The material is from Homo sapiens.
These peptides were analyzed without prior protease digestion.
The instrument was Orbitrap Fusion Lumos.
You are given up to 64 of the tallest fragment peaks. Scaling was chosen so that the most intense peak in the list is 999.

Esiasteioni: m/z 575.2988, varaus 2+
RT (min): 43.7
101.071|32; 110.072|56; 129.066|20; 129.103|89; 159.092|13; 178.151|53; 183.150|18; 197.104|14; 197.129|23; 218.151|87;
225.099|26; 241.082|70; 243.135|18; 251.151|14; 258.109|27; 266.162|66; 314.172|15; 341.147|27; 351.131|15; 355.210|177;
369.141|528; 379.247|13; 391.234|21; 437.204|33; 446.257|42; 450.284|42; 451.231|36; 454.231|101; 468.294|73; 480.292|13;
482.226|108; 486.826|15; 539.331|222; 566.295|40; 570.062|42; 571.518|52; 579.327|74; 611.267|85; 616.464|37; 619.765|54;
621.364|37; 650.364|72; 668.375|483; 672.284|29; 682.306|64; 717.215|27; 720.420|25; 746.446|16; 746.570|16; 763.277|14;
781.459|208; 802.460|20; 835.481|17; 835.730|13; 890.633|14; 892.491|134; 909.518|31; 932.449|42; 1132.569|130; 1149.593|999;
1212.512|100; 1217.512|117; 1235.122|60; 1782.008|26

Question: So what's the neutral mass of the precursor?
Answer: 1148.583 Da, which is the difference m/z − 1.00728 multiplied by 2.

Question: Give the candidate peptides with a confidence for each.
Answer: [-17.0265]-QEQIEAIHKA
Match confidence: very strong
Could also be: none

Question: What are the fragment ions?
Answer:
immonium Q	101.071
immonium H	110.072
y2	218.151
b2	241.082
int(IE)	243.135
int(IH)	251.151
int(EQ)	258.109
int(HK)	266.162
int(IEA)	314.172
a3	341.147
b3-H2O	351.131
y3	355.210
b3	369.141
int(IHK)	379.247
y7++	391.234
y8-H2O++	446.257
y4-H2O	450.284
int(EAIH)	451.231
a4	454.231
y4	468.294
b4	482.226
y5	539.331
p-H2O++	566.295
b5	611.267
y6-H2O	650.364
y6	668.375
b6	682.306
y7	781.459
y8-NH3	892.491
y8	909.518
b8	932.449
p	1149.593

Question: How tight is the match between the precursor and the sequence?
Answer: m/z calculated: 575.2986. Resulting error: +0.4 ppm.